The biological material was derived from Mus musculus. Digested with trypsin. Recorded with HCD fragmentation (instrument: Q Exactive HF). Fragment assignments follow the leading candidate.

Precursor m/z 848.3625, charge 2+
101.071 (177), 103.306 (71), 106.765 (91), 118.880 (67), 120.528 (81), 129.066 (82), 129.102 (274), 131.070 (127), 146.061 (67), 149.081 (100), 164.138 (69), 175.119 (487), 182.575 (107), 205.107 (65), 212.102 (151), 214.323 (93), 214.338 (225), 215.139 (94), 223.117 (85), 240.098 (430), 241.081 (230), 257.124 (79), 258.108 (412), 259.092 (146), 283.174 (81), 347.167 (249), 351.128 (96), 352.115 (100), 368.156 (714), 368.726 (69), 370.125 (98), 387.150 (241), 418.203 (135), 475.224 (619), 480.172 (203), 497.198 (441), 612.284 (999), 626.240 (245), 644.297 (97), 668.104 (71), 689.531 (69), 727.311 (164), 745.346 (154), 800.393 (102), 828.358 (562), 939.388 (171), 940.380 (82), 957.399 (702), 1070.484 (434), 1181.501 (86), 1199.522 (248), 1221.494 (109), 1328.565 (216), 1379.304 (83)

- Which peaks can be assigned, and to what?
  175.119: y1 +R; 347.167: y3 +GD; 418.203: y4 +A; 475.224: y5 +G; 612.284: y6 +H; 727.311: y7 +D; 828.358: y8 +T; 957.399: y9 +E; 1070.484: y10 +L; 1199.522: y11 +E; 1328.565: y12 +E; 240.098: b2 +[Gln->pyro-Glu]-QQ; 368.156: b3 +Q; 497.198: b4 +E; 626.240: b5 +E; 1221.494: b10; 939.388: y9-H2O; 940.380: y9-NH3; 351.128: b3-NH3; 480.172: b4-NH3; 212.102: a2; 129.066: int(GA); 241.081: int(EE-H2O); 257.124: int(QQ); 258.108: int(QE); 259.092: int(EE); 387.150: int(QEE); 101.071: imm(Q)

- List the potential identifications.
  [Gln->pyro-Glu]-QQQEELETDHGAGDR (confidence 0.99)

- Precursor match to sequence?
  Theory gives m/z 848.3639; the error is then -1.6 ppm.

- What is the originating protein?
  Bystin (Bysl, O54825), residues 63 to 77.

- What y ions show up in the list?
  y1, y3, y4, y5, y6, y7, y8, y9, y10, y11 and y12.